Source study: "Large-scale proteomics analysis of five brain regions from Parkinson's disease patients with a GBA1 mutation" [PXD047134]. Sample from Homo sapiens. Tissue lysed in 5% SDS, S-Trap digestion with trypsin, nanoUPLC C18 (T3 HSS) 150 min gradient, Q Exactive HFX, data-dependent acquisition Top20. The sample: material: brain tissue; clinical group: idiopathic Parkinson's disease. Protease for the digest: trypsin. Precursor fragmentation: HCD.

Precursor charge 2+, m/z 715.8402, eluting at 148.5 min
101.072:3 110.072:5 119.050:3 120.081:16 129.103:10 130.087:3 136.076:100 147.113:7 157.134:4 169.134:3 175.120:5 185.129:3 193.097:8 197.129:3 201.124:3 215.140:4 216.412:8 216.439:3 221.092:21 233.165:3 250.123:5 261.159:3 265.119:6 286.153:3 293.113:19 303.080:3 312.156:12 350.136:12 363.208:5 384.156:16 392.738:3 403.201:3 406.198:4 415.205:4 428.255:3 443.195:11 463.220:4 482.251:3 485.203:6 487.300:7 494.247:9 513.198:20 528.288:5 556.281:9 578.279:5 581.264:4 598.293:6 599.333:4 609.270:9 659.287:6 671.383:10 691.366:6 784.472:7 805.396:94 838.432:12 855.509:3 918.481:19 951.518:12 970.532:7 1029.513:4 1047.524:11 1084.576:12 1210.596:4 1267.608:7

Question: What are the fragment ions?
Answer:
* 147.113 = y1
* 250.123 = y2
* 363.208 = y3
* 494.247 = y4
* 609.270 = y5
* 805.396 = y7
* 403.201 = y7^2+
* 918.481 = y8
* 1047.524 = y9
* 1210.596 = y10
* 1267.608 = y11
* 221.092 = b2
* 384.156 = b3
* 513.198 = b4
* 129.103 = y1-18
* 130.087 = y1-17
* 1029.513 = y9-18
* 193.097 = a2
* 485.203 = a4
* 169.134 = internal PV-28
* 197.129 = internal PV
* 265.119 = internal YE-28
* 293.113 = internal YE
* 312.156 = internal PVD
* 350.136 = internal GYE
* 406.198 = internal YEI
* 443.195 = internal PVDM
* 463.220 = internal GYEI
* 556.281 = internal PVDML
* 659.287 = internal PVDMLC
* 136.076 = Y immonium

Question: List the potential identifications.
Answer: YGYEIPVDMLCK
Confidence: near certain, 99%

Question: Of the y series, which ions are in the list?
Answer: y1, y2, y3, y4, y5, y7, y8, y9, y10 and y11.

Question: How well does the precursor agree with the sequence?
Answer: We calculate m/z 715.8384, so the error is +2.6 ppm.

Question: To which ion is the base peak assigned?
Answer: mz=136.076; ion=Y immonium; description=the immonium ion of tyrosine